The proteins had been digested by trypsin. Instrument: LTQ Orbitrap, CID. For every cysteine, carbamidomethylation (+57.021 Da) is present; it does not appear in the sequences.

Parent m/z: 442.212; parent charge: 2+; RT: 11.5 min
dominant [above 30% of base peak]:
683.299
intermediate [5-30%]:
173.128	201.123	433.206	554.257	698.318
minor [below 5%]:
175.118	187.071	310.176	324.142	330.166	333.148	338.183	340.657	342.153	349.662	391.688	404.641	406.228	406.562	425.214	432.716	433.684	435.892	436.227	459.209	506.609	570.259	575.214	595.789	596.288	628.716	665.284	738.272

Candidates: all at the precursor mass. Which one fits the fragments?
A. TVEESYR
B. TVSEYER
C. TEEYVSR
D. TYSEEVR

Answer: A

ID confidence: 0.99
Peaks accounted for: {"175.118": "y1", "338.183": "y2", "425.214": "y3", "554.257": "y4", "683.299": "y5", "342.153": "y5^2+", "391.688": "y6^2+", "201.123": "b2", "330.166": "b3", "459.209": "b4", "665.284": "y5-H2O", "333.148": "y5-H2O^2+", "173.128": "a2", "433.206": "precursor-H2O^2+"}